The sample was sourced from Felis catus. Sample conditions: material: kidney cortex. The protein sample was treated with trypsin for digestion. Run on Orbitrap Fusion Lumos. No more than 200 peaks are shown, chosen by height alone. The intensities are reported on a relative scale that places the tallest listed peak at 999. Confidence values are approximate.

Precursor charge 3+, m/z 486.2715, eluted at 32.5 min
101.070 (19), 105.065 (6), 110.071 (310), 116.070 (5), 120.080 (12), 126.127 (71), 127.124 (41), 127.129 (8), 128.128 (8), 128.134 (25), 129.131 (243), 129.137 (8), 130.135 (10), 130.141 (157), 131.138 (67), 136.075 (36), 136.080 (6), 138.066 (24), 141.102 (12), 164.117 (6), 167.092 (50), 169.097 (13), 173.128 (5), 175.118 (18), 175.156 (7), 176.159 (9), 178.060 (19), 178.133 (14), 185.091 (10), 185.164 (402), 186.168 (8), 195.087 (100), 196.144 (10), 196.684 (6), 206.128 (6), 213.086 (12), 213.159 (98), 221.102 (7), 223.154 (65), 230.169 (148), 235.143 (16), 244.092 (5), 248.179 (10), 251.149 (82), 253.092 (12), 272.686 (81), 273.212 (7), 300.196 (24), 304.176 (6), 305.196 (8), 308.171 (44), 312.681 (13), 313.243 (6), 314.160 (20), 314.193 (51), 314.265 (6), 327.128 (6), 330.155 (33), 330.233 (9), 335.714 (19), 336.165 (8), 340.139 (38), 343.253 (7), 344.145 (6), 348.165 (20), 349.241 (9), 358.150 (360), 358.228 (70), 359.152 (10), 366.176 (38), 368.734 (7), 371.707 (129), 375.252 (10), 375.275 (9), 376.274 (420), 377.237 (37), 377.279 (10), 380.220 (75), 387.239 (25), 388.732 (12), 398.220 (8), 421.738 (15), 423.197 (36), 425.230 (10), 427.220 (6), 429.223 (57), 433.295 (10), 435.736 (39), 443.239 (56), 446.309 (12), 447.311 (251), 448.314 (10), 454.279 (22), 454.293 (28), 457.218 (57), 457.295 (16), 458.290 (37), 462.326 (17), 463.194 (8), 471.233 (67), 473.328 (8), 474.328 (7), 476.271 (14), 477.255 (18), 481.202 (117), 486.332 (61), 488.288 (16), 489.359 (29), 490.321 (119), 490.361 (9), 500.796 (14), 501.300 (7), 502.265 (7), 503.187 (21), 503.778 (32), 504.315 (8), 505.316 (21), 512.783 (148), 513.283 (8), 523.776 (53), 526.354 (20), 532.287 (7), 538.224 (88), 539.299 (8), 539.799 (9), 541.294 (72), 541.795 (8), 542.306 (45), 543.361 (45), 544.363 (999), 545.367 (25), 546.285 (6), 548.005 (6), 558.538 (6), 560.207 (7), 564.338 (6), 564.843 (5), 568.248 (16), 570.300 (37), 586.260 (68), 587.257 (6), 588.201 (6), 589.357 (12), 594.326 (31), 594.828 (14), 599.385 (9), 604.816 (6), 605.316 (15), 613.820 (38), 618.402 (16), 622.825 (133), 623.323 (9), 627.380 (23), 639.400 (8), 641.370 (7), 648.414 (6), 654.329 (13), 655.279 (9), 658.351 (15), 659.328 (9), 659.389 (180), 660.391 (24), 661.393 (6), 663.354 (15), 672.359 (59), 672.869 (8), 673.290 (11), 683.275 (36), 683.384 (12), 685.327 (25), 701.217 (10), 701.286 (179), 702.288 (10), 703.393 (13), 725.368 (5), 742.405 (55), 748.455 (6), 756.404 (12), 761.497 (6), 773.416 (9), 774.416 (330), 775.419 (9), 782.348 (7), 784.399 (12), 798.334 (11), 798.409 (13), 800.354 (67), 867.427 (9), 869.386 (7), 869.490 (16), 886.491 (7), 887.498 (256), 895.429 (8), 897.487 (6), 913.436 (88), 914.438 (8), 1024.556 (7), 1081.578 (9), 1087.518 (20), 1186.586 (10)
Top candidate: IVYGHLDDPAK(+229.16)
Estimated confidence: high
Not ruled out: none close
Molecular formula: C64[13C]4H106N15[15N]O19 | Theoretical neutral mass: 1455.7925 Da | Share of listed intensity explained: 70% | Bonds covered: 10 of 10 | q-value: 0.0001 | Source protein: Aconitate hydratase, mitochondrial (ACO2, A0ABI8ADN6) | Residues: 76-86 | Taxon: Felis catus | Order not shown by the fragments: none
Ion assignments:
- imm. H, 110.071
- tag reporter, 126.127
- tag reporter, 127.124
- tag reporter, 127.129
- tag reporter, 128.128
- tag reporter, 128.134
- tag reporter, 129.131
- tag reporter, 129.137
- tag reporter, 130.135
- tag reporter, 130.141
- tag reporter, 131.138
- imm. Y, 136.075
- internal PA-CO, 141.102
- internal GH-CO, 167.092
- internal PA, 169.097
- internal DP-CO, 185.091
- a2, 185.164
- a2 M+1, 186.168
- internal GH, 195.087
- internal DP, 213.086
- b2, 213.159
- internal HL-CO, 223.154
- cleaved tag, 230.169
- internal HL, 251.149
- y3²⁺, 272.686
- internal GHL, 308.171
- internal LDD, 344.145
- internal YGH, 358.150
- internal YGH M+1, 359.152
- internal HLD, 366.176
- y1, 376.274
- y1 M+1, 377.279
- internal GHLD, 423.197
- y6-NH3²⁺, 435.736
- y2, 447.311
- y2 M+1, 448.314
- b8²⁺, 457.218
- internal YGHL, 471.233
- internal HLDD, 481.202
- y7-H2O²⁺, 503.778
- y7²⁺, 512.783
- y7²⁺ M+1, 513.283
- y3-H2O, 526.354
- y8-H2O²⁺, 532.287
- y8²⁺, 541.294
- y8²⁺ M+1, 541.795
- a5, 542.306
- y3, 544.363
- y3 M+1, 545.367
- b5, 570.300
- y9-H2O²⁺, 613.820
- y9²⁺, 622.825
- y9²⁺ M+1, 623.323
- y4, 659.389
- y4 M+1, 660.391
- y4 M+2, 661.393
- y10-H2O²⁺, 663.354
- y10²⁺, 672.359
- b6, 683.384
- y5-H2O, 756.404
- y5, 774.416
- y5 M+1, 775.419
- b7, 798.409
- y6-H2O, 869.490
- y6, 887.498
- b8-H2O, 895.429
- b8, 913.436
- b8 M+1, 914.438
- y7, 1024.556
- y8, 1081.578